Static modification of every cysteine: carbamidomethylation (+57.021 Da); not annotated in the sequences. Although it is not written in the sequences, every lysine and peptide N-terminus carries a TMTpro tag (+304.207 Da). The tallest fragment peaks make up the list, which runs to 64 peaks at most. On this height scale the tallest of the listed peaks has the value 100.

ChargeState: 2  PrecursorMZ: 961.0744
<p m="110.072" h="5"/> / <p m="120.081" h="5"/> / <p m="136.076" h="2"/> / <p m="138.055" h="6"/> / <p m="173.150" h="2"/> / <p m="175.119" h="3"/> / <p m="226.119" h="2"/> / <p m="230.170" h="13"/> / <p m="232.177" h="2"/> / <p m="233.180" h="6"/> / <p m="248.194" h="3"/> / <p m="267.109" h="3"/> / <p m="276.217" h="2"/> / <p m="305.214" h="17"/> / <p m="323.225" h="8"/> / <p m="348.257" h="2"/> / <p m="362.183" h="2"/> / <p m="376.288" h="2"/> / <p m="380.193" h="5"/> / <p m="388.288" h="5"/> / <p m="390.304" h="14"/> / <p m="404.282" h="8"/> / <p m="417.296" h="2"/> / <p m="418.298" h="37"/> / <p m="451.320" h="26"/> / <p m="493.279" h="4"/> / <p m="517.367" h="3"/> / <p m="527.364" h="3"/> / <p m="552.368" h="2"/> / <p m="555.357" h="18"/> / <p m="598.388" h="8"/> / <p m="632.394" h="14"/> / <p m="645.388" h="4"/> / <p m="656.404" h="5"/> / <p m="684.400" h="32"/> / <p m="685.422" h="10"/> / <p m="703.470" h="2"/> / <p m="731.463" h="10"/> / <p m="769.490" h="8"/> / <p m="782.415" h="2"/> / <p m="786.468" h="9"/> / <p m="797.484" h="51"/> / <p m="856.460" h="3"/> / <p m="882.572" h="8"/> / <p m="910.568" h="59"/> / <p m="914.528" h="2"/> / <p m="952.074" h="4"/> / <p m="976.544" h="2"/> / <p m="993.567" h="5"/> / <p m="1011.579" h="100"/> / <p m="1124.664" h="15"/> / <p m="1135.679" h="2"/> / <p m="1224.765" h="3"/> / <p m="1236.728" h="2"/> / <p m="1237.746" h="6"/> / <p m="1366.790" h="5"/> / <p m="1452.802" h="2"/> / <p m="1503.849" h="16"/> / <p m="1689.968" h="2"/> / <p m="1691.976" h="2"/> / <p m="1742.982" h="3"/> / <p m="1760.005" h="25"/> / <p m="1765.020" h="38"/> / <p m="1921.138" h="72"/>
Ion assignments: 451.320 [y1] | 598.388 [y2] | 685.422 [y3] | 786.468 [y4] | 914.528 [y5] | 1011.579 [y6] | 1124.664 [y7] | 1237.746 [y8] | 1366.790 [y9] | 1503.849 [y10] | 418.298 [b1] | 555.357 [b2] | 684.400 [b3] | 797.484 [b4] | 910.568 [b5] | 1135.679 [b7] | 1236.728 [b8] | 993.567 [y6-H2O] | 390.304 [a1] | 527.364 [a2] | 656.404 [a3] | 769.490 [a4] | 882.572 [a5] | 952.074 [p-H2O²⁺] | 1921.138 [p] | 226.119 [internal PQ] | 267.109 [internal HE] | 362.183 [internal HEL-H2O] | 380.193 [internal HEL] | 493.279 [internal HELL] | 110.072 [imm H] | 120.081 [imm F] | 305.214 [cleaved tag]
Candidate: IHELLPQTSFK
Estimated confidence: 99%
Modified residues: only the fixed ones
Error: +0.7 ppm
Precursor neutral mass: 1920.134 Da
Stretches of unproven order: none

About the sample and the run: Species: Python bivittatus. The sample: material: heart ventricle tissue; mixed: pooled feeding timepoints (TMT multiplex). Digested with trypsin. Instrument used: Q Exactive HF-X. These are deconvoluted peaks, so an ion of higher charge, the precursor included, can appear at its 1+ m/z.